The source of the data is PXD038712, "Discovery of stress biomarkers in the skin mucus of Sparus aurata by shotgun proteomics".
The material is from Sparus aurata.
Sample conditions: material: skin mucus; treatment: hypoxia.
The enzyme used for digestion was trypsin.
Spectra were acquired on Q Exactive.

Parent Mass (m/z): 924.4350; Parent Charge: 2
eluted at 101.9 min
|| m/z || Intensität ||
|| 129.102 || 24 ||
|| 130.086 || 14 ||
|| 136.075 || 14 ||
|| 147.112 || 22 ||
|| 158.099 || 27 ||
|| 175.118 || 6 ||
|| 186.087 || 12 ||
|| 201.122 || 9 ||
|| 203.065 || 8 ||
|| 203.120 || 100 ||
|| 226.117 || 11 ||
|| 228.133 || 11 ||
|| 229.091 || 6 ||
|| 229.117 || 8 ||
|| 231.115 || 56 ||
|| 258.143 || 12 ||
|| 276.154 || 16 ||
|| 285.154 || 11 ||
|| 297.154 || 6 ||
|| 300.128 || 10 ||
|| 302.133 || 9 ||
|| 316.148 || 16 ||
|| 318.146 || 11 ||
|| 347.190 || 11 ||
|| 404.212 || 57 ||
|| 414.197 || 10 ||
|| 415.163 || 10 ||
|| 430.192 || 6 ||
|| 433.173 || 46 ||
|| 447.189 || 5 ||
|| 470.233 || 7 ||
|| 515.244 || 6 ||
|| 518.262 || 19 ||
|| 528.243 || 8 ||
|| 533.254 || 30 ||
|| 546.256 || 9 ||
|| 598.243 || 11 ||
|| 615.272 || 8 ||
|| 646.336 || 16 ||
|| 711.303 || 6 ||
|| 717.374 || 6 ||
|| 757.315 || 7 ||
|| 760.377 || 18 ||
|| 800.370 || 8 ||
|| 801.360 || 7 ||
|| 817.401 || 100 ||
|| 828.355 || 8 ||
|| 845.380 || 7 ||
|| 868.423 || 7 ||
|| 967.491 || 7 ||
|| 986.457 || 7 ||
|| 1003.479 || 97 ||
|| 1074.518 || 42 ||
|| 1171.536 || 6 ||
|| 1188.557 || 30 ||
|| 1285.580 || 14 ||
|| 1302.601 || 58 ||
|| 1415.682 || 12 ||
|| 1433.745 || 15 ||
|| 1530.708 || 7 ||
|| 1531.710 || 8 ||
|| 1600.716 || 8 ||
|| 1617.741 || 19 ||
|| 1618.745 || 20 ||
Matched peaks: 147.112 y1 +K | 276.154 y2 +E | 347.190 y3 +A | 404.212 y4 +G | 533.254 y5 +E | 646.336 y6 +L | 760.377 y7 +N | 817.401 y8 +G | 1003.479 y9 +W | 1074.518 y10 +A | 1188.557 y11 +N | 1302.601 y12 +N | 1415.682 y13 +I | 1530.708 y14 +D | 1617.741 y15 +S | 231.115 b2 +MV | 318.146 b3 +S | 433.173 b4 +D | 546.256 b5 +I | 845.380 b8 +NNA | 129.102 y1-H2O | 130.086 y1-NH3 | 258.143 y2-H2O | 515.244 y5-H2O | 800.370 y8-NH3 | 986.457 y9-NH3 | 1171.536 y11-NH3 | 1285.580 y12-NH3 | 1600.716 y15-NH3 | 415.163 b4-H2O | 528.243 b5-H2O | 757.315 b7-NH3 | 828.355 b8-NH3 | 203.120 a2 | 518.262 a5 | 186.087 int. NA | 201.122 int. DI-CO | 203.065 int. SD | 228.133 int. IN | 229.091 int. NN | 229.117 int. DI | 285.154 int. GNL | 300.128 int. NNA | 302.133 int. VSD | 316.148 int. SDI | 414.197 int. GNLE | 430.192 int. SDIN | 1531.710 y14 isotope | 1618.745 y15 isotope
Candidate sequences: {"MVSDINNAWGNLEGAEK": "99%"}
Elemental formula: C78H122N22O28S; Theoretical neutral mass: 1846.8520 Da; Precursor error: +1.9 ppm; Cleavages seen: 15 of 16; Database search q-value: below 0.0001; Protein: Actinin, alpha 1 (ACTN1, A0A671YBY3); Position in protein: 360-376; Species: Sparus aurata; Order not shown by the fragments: M1-V2